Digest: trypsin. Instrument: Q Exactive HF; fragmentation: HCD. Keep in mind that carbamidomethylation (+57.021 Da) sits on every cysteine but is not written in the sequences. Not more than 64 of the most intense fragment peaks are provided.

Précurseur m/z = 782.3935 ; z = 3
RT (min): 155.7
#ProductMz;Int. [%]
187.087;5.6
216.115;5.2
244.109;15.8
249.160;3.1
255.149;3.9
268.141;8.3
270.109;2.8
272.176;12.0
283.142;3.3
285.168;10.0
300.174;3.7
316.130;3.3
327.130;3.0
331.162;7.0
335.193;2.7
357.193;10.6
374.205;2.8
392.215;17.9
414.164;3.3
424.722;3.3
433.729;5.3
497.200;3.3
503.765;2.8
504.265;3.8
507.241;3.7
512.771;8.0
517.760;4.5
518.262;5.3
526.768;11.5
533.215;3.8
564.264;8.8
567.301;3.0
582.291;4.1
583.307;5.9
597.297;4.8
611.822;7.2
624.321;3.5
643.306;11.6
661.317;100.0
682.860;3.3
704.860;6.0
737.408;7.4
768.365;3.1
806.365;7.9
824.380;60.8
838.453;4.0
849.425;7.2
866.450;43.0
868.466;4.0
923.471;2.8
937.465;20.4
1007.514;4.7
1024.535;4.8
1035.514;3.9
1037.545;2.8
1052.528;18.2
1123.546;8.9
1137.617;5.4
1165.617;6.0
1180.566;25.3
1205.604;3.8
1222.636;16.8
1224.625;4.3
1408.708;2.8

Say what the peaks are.
335.193 [y3 +STK], 392.215 [y4 +G], 507.241 [y5 +D], 564.264 [y6 +G], 661.317 [y7 +P], 331.162 [y7^2], 824.380 [y8 +Y], 937.465 [y9 +I], 1123.546 [y10 +W], 1180.566 [y11 +G], 285.168 [b2 +QR], 567.301 [b5 +PGQ], 624.321 [b6 +G], 737.408 [b7 +L], 866.450 [b8 +E], 433.729 [b8^2], 1052.528 [b9 +W], 526.768 [b9^2], 1165.617 [b10 +I], 583.307 [b10^2], 1222.636 [b11 +G], 611.822 [b11^2], 1408.708 [b12 +W], 704.860 [b12^2], 374.205 [y4-18], 643.306 [y7-18], 806.365 [y8-18], 268.141 [b2-17], 849.425 [b8-17], 424.722 [b8-18^2], 517.760 [b9-18^2], 1205.604 [b11-17], 838.453 [a8], 1024.535 [a9], 1137.617 [a10], 216.115 [internal GW-28], 244.109 [internal GW], 270.109 [internal PGD], 272.176 [internal WI-28], 283.142 [internal PGQ], 300.174 [internal WI], 316.130 [internal EW], 327.130 [internal PGDG], 357.193 [internal WIG], 414.164 [internal PGDGS], 582.291 [internal PGQGLE], 518.262 [b9-18^2 iso1]

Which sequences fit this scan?
QRPGQGLEWIGWIYPGDGSTK [99%]

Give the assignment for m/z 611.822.
m/z 611.822 is b11^2: the first 11 residues (QRPGQGLEWIG), charge 2+.

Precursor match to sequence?
Calculation gives m/z 782.3940, hence an error of -0.6 ppm.

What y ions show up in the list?
y3, y4, y5, y6, y7, y8, y9, y10 and y11.